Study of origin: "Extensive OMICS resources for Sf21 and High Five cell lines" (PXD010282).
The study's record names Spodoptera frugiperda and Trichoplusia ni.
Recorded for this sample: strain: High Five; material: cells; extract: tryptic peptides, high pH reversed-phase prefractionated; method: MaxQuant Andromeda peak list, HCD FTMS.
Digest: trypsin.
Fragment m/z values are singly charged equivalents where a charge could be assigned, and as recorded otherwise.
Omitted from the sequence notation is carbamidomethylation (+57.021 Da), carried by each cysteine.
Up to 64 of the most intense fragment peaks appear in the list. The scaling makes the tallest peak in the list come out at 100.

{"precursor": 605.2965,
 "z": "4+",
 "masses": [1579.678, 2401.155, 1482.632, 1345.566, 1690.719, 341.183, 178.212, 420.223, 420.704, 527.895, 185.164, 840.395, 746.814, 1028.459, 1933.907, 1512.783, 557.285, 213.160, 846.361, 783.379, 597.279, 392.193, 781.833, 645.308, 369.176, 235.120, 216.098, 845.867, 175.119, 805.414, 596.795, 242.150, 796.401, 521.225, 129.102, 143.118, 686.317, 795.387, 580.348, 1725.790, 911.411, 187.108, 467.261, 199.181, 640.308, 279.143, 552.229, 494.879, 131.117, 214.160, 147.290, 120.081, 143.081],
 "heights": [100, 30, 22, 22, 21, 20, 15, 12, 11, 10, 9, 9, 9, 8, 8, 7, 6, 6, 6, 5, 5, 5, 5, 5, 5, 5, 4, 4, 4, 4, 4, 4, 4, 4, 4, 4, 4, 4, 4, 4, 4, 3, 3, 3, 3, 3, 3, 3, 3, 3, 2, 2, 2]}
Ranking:
  QSGIVLLQPHGMEGMGPEHSSAR, very high, 99%
Calculated monoisotopic mass: 2417.1580 Da
Error: -0.5 ppm
Protein match: 2-oxoglutarate dehydrogenase, mitochondrial (LOC113495459, A0A7E5VP95)
Protein's organism: Trichoplusia ni
Neutral mass: 2417.157 Da
Order not shown by the fragments: Q1-S2, G3-V5, L6-Q8, G11-E13, G14-M15, S20-A22
Identified fragments: [(175.119, "y1"), (185.164, "internal-IV-CO"), (213.160, "internal-IV"), (216.098, "b2"), (235.120, "internal-PH"), (242.150, "internal-LQ"), (279.143, "y5^2"), (369.176, "b4-NH3"), (392.193, "y7^2"), (420.223, "y4"), (420.704, "y8^2"), (467.261, "b5-H2O"), (494.879, "y14^3"), (552.229, "internal-PHGME"), (557.285, "y5"), (580.348, "b6-H2O"), (645.308, "y18^3"), (686.317, "y6"), (781.833, "y15-NH3^2"), (783.379, "y7"), (840.395, "y8"), (845.867, "y16-NH3^2"), (846.361, "y16-NH3^2 13C"), (1028.459, "y10"), (1345.566, "y13"), (1482.632, "y14"), (1579.678, "y15"), (1690.719, "y16-NH3"), (1933.907, "y18")]